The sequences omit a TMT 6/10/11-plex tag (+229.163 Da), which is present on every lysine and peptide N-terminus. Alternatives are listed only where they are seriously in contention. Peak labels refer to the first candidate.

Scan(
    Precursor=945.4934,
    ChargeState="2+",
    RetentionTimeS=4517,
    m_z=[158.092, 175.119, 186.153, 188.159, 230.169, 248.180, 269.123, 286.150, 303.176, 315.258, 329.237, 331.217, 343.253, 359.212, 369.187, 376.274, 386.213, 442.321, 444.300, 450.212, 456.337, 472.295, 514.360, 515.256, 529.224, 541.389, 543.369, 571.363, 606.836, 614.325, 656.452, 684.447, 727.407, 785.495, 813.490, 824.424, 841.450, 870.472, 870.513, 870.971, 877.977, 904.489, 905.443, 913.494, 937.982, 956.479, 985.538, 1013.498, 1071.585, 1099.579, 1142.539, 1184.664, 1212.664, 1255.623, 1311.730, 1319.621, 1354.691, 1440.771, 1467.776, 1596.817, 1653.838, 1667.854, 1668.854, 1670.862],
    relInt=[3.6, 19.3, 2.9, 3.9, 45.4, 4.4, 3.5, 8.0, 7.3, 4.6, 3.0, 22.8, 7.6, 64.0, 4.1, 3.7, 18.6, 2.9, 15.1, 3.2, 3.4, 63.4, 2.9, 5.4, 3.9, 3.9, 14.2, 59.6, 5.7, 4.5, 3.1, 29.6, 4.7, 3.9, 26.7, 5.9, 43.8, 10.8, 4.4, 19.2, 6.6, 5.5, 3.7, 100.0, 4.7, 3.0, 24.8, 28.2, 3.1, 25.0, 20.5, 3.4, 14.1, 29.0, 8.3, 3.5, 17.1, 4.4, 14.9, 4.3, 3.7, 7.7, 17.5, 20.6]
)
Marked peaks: 175.119 = y1, 303.176 = y2, 450.212 = y3, 905.443 = y7, 1319.621 = y11, 359.212 = b1, 472.295 = b2, 571.363 = b3, 684.447 = b4, 813.490 = b5, 870.513 = b6, 985.538 = b7, 1099.579 = b8, 1212.664 = b9, 1311.730 = b10, 1440.771 = b11, 158.092 = y1-NH3, 286.150 = y2-NH3, 386.213 = y3-CH4SO, 515.256 = y4-CH4SO, 614.325 = y5-CH4SO, 727.407 = y6-CH4SO, 841.450 = y7-CH4SO, 956.479 = y8-CH4SO, 1013.498 = y9-CH4SO, 1142.539 = y10-CH4SO, 1255.623 = y11-CH4SO, 1354.691 = y12-CH4SO, 1467.776 = y13-CH4SO, 331.217 = a1, 444.300 = a2, 543.369 = a3, 656.452 = a4, 785.495 = a5, 1071.585 = a8, 1184.664 = a9, 913.494 = prec-CH4SO^2, 230.169 = whole tag
Peptide matches:
  ELVLEGDNLVEM(ox)QR (confidence 99%)
PTMs: oxidation on M12 | Chemical formula: C77[13C]4H137N20[15N]O28S | Precursor error: -2.4 ppm | Backbone bonds with an ion: 13 of 13 | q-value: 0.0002 | Protein match: Acetyl-CoA carboxylase, isoform A (Acc, A1Z784) | Species: Drosophila melanogaster | Order taken from the database: none

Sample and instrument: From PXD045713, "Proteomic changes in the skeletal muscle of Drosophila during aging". Sampled organism(s): Drosophila melanogaster. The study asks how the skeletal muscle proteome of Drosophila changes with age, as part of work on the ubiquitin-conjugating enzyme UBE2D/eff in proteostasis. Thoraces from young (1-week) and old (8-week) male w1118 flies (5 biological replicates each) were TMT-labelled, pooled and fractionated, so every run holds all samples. Sample conditions: run type: fraction series; strain: w1118; material: thorax (skeletal muscle), male; mixed conditions: age 1 week and 8 weeks; fraction: 5. Digestion protease: trypsin. Instrument and fragmentation method: Orbitrap Fusion, HCD.